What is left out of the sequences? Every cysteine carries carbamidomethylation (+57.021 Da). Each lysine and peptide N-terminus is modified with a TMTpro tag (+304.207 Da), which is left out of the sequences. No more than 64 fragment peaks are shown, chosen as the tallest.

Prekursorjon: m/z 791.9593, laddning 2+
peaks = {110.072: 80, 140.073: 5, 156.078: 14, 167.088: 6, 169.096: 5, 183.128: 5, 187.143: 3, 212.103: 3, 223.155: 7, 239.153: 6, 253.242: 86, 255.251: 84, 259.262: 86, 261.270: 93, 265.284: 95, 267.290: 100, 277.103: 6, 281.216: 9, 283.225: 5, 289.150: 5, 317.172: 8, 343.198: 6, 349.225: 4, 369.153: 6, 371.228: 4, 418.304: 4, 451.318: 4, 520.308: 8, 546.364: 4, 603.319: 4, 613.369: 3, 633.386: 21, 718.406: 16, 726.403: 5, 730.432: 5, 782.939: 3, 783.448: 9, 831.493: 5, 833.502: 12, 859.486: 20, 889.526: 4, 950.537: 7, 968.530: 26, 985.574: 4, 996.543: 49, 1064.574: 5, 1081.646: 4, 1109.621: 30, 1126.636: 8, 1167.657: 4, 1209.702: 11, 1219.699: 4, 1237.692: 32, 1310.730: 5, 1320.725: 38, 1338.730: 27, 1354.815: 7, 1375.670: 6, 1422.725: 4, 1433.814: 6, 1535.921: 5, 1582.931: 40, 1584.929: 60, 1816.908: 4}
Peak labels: imm(H) at 110.072 | b6 at 996.543 | b9-H2O at 1320.725 | b8 at 1237.692 | b7 at 1109.621 | b9 at 1338.730 | b3 at 633.386 | b5 at 859.486 | precursor-NH3²⁺ at 783.448 | b2 at 520.308 | y8 at 950.537 | LQT internal at 343.198 | b10-H2O at 1433.814 | b4 at 730.432 | a9 at 1310.730 | a5 at 831.493 | b10²⁺ at 726.403 | b8-H2O at 1219.699 | precursor-H2O²⁺ at 782.939
First choice: TNLPEHLQTLL [99%]
Calculated monoisotopic mass: 1581.9051 Da
Cleavages seen: 9 of 10
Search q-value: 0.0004
Peptide ends: one end was not made by the enzyme

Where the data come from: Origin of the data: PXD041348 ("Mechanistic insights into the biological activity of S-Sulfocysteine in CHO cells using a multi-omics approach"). The sample derives from Cricetulus griseus. Sample details: run type: fraction series; strain: CHO-K1 GS; material: cells; extract: tryptic peptides, high pH reversed-phase fraction; fraction: fraction 3. Digestion: trypsin. The instrument used was timsTOF Pro.